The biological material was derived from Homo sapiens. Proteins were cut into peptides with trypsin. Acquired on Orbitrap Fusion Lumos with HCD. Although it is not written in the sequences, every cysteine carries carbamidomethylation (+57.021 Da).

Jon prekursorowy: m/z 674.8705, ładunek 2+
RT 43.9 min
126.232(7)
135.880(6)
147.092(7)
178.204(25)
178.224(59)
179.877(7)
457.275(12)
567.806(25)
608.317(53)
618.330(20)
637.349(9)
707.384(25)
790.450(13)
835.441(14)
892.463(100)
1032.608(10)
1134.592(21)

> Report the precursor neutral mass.
1347.726 Da, where the mass equals 2 times (m/z − 1.00728).

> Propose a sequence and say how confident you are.
LTK(gg)GQVGGTFAR, 99%

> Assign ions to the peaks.
457.275 b(3)+ | 567.806 y(10)++ | 608.317 y(6)+ | 618.330 y(11)++ | 707.384 y(7)+ | 835.441 y(8)+ | 892.463 y(9)+ | 1134.592 y(10)+